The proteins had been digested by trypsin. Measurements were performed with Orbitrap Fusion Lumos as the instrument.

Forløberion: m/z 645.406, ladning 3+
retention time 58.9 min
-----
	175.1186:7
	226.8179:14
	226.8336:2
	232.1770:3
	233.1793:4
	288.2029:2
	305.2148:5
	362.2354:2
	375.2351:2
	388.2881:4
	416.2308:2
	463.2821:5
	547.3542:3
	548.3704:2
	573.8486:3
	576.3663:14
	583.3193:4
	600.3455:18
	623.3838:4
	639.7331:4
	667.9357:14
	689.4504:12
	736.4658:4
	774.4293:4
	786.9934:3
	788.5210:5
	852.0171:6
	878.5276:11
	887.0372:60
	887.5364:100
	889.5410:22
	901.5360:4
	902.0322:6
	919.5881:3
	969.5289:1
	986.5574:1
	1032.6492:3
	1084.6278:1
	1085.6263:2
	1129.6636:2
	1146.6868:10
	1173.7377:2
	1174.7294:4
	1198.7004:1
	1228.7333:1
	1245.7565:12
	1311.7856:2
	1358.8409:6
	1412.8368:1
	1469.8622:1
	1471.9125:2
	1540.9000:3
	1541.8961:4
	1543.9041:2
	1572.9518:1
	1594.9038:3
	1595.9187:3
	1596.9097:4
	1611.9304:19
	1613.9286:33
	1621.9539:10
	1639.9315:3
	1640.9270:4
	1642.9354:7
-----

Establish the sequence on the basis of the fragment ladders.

Precursor: m/z 645.406; charge: 3+; neutral mass: 1933.196 Da.

With water plus a proton (19.018) as the starting point, the y ladder from the C-terminus reads:
y1 175.1186: +156.1008 = R
y2 288.2029: +113.0843 = L/I
y3 375.2351: +87.0322 = S
y5 600.3455: +225.1104 = maybe P + Q; order not shown
y6 1032.6492: +432.3037 = K(+304.21)
y7 1146.6868: +114.0376 = N
y8 1245.7565: +99.0697 = V
y9 1358.8409: +113.0844 = L/I
y10 1471.9125: +113.0716 = L/I
Delta (MH+ - last y): 462.29 = maybe A + S, or G + T, after taking off the terminal +304.21; order not shown

b series, read from the N-terminus, beginning at a proton (1.007):
b1 362.2354: +361.2281 = G with the terminal +304.21
b2 463.2821: +101.0467 = T
b3 576.3663: +113.0842 = L/I
b4 689.4504: +113.0841 = L/I
b5 788.5210: +99.0706 = V

From these steps alone: [TMTpro]-GTLLVNK[TMTpro][gap 225.1104]SLR. Each L may be isoleucine.

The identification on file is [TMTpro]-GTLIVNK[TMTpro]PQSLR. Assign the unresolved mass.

225.1104: PQ, 225.111 by calculation
Total: 1933.197 Da calculated, 1933.196 Da from the precursor.

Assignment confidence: 0.99
Annotated peaks:
- y1, 175.1186
- y2, 288.2029
- tag ion, 305.2148
- b1, 362.2354
- y3, 375.2351
- b2, 463.2821
- a3, 548.3704
- y7^2+, 573.8486
- b3, 576.3663
- y5-17, 583.3193
- y5, 600.3455
- y8^2+, 623.3838
- precursor-17^3+, 639.7331
- b7^2+, 667.9357
- b4, 689.4504
- y10^2+, 736.4658
- y11^2+, 786.9934
- b5, 788.5210
- y6, 1032.6492
- y7-17, 1129.6636
- y7, 1146.6868
- y8-17, 1228.7333
- y8, 1245.7565
- y9, 1358.8409
- y10, 1471.9125